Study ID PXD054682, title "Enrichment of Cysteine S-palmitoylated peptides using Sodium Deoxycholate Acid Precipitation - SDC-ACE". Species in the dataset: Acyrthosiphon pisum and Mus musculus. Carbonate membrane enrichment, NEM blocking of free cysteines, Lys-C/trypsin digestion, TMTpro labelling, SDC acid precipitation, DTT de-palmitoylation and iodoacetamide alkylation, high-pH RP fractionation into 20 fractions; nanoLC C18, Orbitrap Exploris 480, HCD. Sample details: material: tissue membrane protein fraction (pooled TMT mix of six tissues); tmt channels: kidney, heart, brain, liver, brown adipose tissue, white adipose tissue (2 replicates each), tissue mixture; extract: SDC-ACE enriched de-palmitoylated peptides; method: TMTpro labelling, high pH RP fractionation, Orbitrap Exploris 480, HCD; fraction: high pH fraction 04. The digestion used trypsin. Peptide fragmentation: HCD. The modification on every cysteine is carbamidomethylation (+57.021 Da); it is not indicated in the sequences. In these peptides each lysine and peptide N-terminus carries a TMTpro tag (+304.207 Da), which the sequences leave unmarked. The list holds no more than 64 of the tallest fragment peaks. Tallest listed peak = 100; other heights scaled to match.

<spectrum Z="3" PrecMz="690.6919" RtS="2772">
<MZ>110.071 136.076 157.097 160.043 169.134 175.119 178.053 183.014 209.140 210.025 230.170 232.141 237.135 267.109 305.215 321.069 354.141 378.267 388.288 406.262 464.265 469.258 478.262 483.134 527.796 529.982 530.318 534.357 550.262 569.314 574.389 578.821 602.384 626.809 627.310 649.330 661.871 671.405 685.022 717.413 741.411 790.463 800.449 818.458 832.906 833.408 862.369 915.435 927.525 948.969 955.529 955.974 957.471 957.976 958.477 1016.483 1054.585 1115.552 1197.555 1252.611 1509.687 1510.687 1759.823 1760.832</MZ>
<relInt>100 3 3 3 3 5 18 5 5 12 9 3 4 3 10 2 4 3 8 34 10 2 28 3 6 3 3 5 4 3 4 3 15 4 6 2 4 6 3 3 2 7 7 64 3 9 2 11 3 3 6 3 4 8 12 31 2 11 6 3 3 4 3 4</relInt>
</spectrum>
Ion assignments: 110.071 imm H | 209.140 HV-CO internal | 237.135 HV internal | 267.109 EH internal | 305.215 tag ion | 321.069 CC internal | 354.141 SEH internal | 378.267 a1 | 406.262 b1 | 469.258 b6-H2O²⁺ | 478.262 b6²⁺ | 483.134 y4 | 527.796 b7²⁺ | 534.357 TK internal | 550.262 PVSEH internal | 569.314 b8-H2O²⁺ | 574.389 a3 | 602.384 b3 | 626.809 y8²⁺ | 627.310 y8²⁺ isotope | 649.330 PVSEHV internal | 671.405 b4-H2O | 685.022 parent-NH3³⁺ | 790.463 a5 | 800.449 b5-H2O | 818.458 b5 | 832.906 y12²⁺ | 915.435 y5 | 1016.483 y6 | 1054.585 b7 | 1115.552 y7 | 1252.611 y8
Leading candidate: TPVSEHVTKCCSG
Conf.: confident
PTMs: only the fixed ones
Molecular formula: C74[13C]14H146N20[15N]4O28S2
Precursor mass error: +0.4 ppm
Share of listed intensity explained: 70%
Bonds covered: 7 of 12
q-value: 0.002
Protein: Albumin (Alb, P07724)
Protein's organism: Mus musculus
Observed mass: 2069.054 Da
Cleavage: one end was not made by the enzyme
Order not shown by the fragments: P2-V3, S4-E5, C10-G13